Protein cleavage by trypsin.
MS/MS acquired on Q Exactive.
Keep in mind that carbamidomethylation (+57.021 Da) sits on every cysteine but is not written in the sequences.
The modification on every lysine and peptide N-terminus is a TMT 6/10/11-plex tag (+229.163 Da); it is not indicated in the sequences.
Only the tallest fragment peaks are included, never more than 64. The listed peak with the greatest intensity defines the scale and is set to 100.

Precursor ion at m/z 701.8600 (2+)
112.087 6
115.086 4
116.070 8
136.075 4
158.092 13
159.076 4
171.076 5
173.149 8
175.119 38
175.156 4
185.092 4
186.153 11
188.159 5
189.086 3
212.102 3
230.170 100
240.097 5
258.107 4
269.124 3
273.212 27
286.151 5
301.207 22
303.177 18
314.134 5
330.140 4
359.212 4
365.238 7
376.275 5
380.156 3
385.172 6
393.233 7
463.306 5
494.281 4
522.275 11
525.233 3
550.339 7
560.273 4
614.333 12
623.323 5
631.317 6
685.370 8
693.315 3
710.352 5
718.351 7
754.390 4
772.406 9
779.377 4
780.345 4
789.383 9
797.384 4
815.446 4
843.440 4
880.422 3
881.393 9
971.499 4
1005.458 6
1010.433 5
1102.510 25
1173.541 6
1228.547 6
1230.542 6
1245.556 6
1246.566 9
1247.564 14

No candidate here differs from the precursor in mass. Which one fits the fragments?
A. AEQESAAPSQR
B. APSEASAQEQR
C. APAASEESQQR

B = APSEASAQEQR.

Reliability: 99%
Fragment ions: 175.12 is y1+; 303.18 is y2+; 560.27 is y4+; 631.32 is y5+; 718.35 is y6+; 789.38 is y7+; 1005.46 is y9+; 1102.51 is y10+; 301.21 is b1+; 614.33 is b4+; 685.37 is b5+; 772.41 is b6+; 843.44 is b7+; 971.50 is b8+; 158.09 is y1-NH3+; 286.15 is y2-NH3+; 754.39 is b6-H2O+; 273.21 is a1+; 815.45 is a7+; 314.13 is internal PSE; 385.17 is internal PSEA; 112.09 is imm(R-NH3); 230.17 is whole tag
Probable co-eluting peptide: YETSSTSAGDR [z=2] - 522.28 is b2+; 623.32 is b3+; 693.32 is y7+; 710.35 is b4+; 780.35 is y8+; 797.38 is b5+; 881.39 is y9+; 1010.43 is y10+; 1228.55 is b10+